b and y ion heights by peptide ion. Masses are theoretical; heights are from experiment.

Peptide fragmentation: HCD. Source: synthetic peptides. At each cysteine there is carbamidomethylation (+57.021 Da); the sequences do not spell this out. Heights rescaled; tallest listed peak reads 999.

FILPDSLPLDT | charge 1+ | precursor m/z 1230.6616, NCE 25
261.160 57 b2
374.244 82 b3
445.229 661 y4
471.297 22 b4
558.313 101 y5
586.324 34 b5
645.345 71 y6
673.356 585 b6
786.440 999 b7
857.425 854 y8
883.492 54 b8
970.509 281 y9
996.576 76 b9
1083.593 10 y10
1111.603 125 b10

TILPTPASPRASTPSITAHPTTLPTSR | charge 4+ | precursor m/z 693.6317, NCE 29
175.119 11 y1
215.139 586 b2
328.223 113 b3
425.276 3 b4
436.745 35 y8++
460.251 18 y4
461.253 2 y13+++
493.604 6 y14+++
505.275 37 y9++
540.793 8 y10++
573.336 3 y5
591.317 13 y11++
647.859 3 y12++
664.360 9 y19+++
674.383 18 y6
693.371 165 y20+++
717.050 11 y21+++
739.404 6 b15++
739.902 13 y14++
749.401 297 y22+++
775.431 17 y7
783.084 96 y23+++
815.435 999 y24+++
846.470 6 b17++
853.129 308 y25+++
872.484 173 y8
1009.543 17 y9
1123.598 14 y22++
1174.122 4 y23++

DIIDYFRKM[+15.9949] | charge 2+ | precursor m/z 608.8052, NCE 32
166.053 87 y1
229.118 738 b2
294.148 40 y2
342.202 57 b3
380.694 173 y5++
438.208 199 y6++
450.249 91 y3
457.229 81 b4
494.750 469 y7++
551.292 66 y8++
597.318 269 y4
620.293 8 b5
760.381 445 y5
875.408 999 y6
923.462 23 b7
988.492 521 y7
1051.557 29 b8

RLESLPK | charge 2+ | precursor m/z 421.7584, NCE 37
147.113 319 y1
244.166 721 y2
270.192 41 b2
399.235 237 b3
444.282 8 y4
486.267 999 b4
573.324 4 y5
599.351 745 b5
686.408 5 y6
696.404 14 b6

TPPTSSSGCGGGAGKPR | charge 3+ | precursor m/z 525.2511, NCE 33
175.119 66 y1
199.108 268 b2
272.172 76 y2
293.177 54 y6++
321.688 46 y7++
350.198 85 y8++
430.214 72 y9++
457.288 127 y4
502.241 52 y11++
528.325 61 y5
545.757 46 y12++
585.347 52 y6
589.273 171 y13++
639.796 170 y14++
642.368 61 y7
688.323 999 y15++
699.390 165 y8
736.849 51 y16++
859.420 53 y9
1003.474 65 y11
1177.538 60 y13

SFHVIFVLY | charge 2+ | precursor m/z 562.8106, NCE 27
182.081 746 y1
295.165 342 y2
366.197 22 b6++
372.167 77 b3
415.732 58 b7++
471.235 234 b4
584.319 228 b5
731.388 542 b6
830.456 999 b7
943.540 297 b8